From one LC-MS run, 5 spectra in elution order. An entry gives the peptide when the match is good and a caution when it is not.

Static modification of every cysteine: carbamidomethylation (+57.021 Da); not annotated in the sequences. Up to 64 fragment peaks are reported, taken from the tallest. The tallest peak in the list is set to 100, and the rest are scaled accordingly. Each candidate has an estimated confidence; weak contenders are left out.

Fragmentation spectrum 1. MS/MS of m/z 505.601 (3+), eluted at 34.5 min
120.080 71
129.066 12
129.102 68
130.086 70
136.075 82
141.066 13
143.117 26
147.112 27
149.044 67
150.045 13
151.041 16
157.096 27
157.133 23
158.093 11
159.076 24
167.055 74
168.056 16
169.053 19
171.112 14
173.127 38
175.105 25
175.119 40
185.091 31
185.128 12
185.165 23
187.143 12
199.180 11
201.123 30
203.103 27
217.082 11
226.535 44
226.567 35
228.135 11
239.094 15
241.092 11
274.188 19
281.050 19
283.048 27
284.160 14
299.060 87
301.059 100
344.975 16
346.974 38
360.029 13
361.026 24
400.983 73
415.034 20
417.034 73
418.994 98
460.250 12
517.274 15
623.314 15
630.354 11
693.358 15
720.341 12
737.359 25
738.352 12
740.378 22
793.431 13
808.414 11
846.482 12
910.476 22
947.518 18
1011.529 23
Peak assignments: [(120.080, "immonium F"), (129.102, "y1-H2O"), (130.086, "y1-NH3"), (147.112, "y1"), (175.105, "a2"), (185.091, "b2-H2O"), (203.103, "b2"), (740.378, "y5"), (846.482, "y7-CH4SO"), (910.476, "y7"), (1011.529, "y8")]
Best hit: TTTTVTGIE(me)M(ox)FRK - 0.20; else TTTTVTGIEM(ox)FR(me)K - 0.15

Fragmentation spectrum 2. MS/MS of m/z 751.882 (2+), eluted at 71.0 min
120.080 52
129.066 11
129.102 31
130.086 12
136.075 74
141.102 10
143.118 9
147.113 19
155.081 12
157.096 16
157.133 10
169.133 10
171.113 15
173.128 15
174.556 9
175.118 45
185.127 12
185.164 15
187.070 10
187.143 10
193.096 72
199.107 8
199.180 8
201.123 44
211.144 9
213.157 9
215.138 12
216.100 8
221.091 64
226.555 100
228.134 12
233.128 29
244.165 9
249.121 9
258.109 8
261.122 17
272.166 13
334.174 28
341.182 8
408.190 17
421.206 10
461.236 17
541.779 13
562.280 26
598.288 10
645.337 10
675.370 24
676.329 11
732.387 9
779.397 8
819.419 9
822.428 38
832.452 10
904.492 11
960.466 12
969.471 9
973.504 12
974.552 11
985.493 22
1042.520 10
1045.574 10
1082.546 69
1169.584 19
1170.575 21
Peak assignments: -
Best hit: no reliable match

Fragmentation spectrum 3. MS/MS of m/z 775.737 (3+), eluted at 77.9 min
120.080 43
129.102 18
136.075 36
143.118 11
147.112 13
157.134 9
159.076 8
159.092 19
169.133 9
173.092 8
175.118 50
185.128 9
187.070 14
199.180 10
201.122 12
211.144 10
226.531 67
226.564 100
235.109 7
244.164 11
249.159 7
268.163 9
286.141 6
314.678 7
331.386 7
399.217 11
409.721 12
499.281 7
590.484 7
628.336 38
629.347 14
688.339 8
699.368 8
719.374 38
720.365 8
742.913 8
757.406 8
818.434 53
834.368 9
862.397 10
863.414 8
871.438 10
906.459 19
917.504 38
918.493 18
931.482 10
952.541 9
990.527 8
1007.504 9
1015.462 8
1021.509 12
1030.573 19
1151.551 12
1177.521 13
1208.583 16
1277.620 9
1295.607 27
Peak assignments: -
Best hit: unknown

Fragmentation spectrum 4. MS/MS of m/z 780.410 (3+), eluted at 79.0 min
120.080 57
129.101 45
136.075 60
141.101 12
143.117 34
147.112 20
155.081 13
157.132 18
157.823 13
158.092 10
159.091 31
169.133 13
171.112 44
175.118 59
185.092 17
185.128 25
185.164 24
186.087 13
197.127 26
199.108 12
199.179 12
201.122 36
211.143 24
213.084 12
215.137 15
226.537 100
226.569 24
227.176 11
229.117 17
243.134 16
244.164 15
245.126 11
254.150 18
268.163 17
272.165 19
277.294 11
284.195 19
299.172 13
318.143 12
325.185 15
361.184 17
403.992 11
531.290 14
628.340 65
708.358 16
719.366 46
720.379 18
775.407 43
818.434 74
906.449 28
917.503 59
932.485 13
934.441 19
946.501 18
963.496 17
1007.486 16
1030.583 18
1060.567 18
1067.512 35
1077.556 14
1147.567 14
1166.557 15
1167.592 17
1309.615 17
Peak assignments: -
Best hit: unidentified

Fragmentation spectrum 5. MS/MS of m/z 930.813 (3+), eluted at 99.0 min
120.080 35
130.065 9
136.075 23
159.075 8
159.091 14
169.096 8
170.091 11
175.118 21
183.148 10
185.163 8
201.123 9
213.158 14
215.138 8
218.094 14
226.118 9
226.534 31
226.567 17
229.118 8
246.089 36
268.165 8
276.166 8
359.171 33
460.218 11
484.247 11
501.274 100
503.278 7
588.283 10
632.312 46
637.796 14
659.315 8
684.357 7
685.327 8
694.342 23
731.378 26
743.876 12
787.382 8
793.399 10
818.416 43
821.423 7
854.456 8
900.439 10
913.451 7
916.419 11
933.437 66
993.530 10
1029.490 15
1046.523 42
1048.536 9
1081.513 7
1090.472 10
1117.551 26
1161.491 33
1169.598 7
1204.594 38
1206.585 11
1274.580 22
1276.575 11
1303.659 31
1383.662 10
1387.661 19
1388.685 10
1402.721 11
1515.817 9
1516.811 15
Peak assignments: [(159.075, "int. TG"), (175.118, "y1"), (185.163, "int. LV-CO"), (201.123, "int. LD-CO"), (213.158, "int. LV"), (215.138, "int. IT"), (218.094, "a2"), (226.118, "int. PQ"), (229.118, "int. LD"), (246.089, "b2"), (276.166, "y2"), (359.171, "b3"), (460.218, "b4"), (484.247, "y4-NH3"), (501.274, "y4"), (588.283, "b6"), (632.312, "y5"), (659.315, "b7"), (731.378, "y6"), (787.382, "b8"), (818.416, "y7"), (916.419, "y8-NH3"), (933.437, "y8"), (1029.490, "y9-NH3"), (1046.523, "y9"), (1090.472, "b11"), (1117.551, "y10"), (1161.491, "b12"), (1204.594, "y11"), (1274.580, "b13"), (1303.659, "y12"), (1387.661, "b14"), (1402.721, "y13"), (1515.817, "y14"), (1516.811, "y14 M+1")]
Best hit: NMITGAAQMDGAILVVSALDSVMPQTR with an M+1 precursor - 0.90

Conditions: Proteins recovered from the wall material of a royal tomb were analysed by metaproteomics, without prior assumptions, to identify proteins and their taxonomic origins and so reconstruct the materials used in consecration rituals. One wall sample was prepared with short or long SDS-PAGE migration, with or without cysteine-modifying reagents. Conditions of this sample: material: tomb wall material. The digestion used trypsin. For these measurements the instrument was Orbitrap Exploris 480 and fragmentation was done by HCD.